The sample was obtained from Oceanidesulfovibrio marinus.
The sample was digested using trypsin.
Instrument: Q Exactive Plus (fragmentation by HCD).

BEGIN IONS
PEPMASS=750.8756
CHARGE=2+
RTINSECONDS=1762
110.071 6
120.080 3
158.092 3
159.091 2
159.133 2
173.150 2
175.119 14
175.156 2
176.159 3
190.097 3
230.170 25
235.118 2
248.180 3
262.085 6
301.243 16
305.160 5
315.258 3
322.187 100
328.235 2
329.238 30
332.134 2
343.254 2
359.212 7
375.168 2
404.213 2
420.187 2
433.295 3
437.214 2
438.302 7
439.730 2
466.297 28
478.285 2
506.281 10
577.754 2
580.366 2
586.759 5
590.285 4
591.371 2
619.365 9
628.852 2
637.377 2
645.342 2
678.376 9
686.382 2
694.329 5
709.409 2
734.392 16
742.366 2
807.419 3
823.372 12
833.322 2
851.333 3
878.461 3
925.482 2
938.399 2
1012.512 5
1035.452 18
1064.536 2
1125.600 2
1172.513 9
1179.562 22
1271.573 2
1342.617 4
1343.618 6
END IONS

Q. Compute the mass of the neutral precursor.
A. 1499.737 Da. Working: subtract the proton mass 1.00728 from the m/z, then multiply by 2.

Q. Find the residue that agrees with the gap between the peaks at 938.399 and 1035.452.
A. The two peaks differ by 97.053; this matches proline (P), residue mass 97.053.

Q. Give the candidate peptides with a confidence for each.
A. [TMT6plex]-VHPDEAWDFR
Estimated probability: 0.99

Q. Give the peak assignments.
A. 175.119 [y1], 322.187 [y2], 437.214 [y3], 694.329 [y5], 823.372 [y6], 938.399 [y7], 1035.452 [y8], 1172.513 [y9], 586.759 [y9++], 329.238 [b1], 466.297 [b2], 678.376 [b4], 807.419 [b5], 404.213 [b5++], 878.461 [b6], 439.730 [b6++], 1064.536 [b7], 1179.562 [b8], 590.285 [b8++], 158.092 [y1-NH3], 305.160 [y2-NH3], 420.187 [y3-NH3], 577.754 [y9-H2O++], 301.243 [a1], 438.302 [a2], 742.366 [prec-NH3++], 235.118 [int HP], 110.071 [imm(H)], 120.080 [imm(F)], 159.091 [imm(W)], 230.170 [whole tag]